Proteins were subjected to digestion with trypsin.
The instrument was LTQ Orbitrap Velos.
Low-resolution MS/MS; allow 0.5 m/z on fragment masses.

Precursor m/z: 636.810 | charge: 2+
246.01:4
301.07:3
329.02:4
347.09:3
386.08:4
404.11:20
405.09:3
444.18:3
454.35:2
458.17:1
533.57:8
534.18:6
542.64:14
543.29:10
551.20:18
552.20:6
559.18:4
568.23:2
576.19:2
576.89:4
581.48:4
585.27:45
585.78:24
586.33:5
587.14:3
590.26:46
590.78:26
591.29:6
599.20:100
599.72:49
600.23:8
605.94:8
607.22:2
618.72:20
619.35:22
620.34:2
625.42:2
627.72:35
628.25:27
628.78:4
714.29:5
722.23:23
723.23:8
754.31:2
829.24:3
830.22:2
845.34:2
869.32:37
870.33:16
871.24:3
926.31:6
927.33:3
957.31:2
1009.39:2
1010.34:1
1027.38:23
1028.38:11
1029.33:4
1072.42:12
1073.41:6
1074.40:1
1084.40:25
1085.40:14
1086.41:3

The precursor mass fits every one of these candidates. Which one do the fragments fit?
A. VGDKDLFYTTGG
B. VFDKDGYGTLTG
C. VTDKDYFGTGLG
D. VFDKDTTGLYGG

Option C, VTDKDYFGTGLG. The b and y ions that match come to 4 for A, 2 for B, 18 for C and 3 for D.

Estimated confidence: confident, 99%
Interpreted peaks: y3 +GLG (246.01), y4 +T (347.09), y5 +G (404.11), y6 +F (551.20), y7 +Y (714.29), y8 +D (829.24), y9 +K (957.31), y10 +D (1072.42), b4 (444.18), b5 +D (559.18), b6 +Y (722.23), b7 +F (869.32), b8 +G (926.31), b9 +T (1027.38), b10 +G (1084.40), b10 2+ (542.64), b11 2+ +L (599.20), y4-H2O (329.02), y5-H2O (386.08), b9-H2O (1009.39), precursor-H2O 2+ (627.72), y5 isotope (405.09), y6 isotope (552.20), b6 isotope (723.23), y8 isotope (830.22), b7 isotope (870.33), b8 isotope (927.33), b9 isotope (1028.38), y10 isotope (1073.41), b10 isotope (1085.40)